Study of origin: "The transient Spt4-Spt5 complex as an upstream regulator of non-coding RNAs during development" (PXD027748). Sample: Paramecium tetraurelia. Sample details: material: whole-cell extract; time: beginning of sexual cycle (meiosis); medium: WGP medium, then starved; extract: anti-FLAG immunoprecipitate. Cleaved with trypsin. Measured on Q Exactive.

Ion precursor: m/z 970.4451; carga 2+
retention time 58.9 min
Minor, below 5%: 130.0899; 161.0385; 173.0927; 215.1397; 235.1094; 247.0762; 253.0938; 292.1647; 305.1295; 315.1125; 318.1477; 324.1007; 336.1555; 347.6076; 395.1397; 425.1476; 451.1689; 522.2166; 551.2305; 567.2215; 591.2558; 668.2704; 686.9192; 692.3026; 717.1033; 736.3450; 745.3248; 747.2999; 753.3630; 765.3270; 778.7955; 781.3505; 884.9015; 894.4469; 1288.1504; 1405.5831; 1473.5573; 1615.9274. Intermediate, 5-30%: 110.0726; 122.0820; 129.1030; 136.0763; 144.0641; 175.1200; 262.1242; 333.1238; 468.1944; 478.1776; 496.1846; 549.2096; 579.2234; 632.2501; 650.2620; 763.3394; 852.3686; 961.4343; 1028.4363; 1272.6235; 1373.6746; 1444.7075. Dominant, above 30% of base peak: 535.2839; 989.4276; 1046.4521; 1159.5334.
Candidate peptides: {"ATGCYATIIGHSDDGTTTR": "near certain"}
Modifications: none
Backbone bonds with an ion: 12 of 18
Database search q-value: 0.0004
Stretches of unproven order: A1-T2, G3-C4, G15-T18
Peak assignments: 175.1200 y1 | 535.2839 y5 | 765.3270 y7 | 852.3686 y8 | 989.4276 y9 | 1046.4521 y10 | 1159.5334 y11 | 1272.6235 y12 | 1373.6746 y13 | 1444.7075 y14 | 173.0927 b2 | 333.1238 b4 | 496.1846 b5 | 567.2215 b6 | 668.2704 b7 | 781.3505 b8 | 894.4469 b9 | 1405.5831 b14 | 1028.4363 y10-H2O | 315.1125 b4-H2O | 478.1776 b5-H2O | 549.2096 b6-H2O | 650.2620 b7-H2O | 763.3394 b8-H2O | 305.1295 a4 | 468.1944 a5 | 753.3630 a8 | 961.4343 precursor-H2O(2+) | 161.0385 int(GC) | 215.1397 int(TI) | 235.1094 int(YA) | 318.1477 int(YAT-H2O) | 324.1007 int(GCY) | 336.1555 int(YAT) | 395.1397 int(GCYA) | 425.1476 int(TGCY) | 110.0726 imm H | 136.0763 imm Y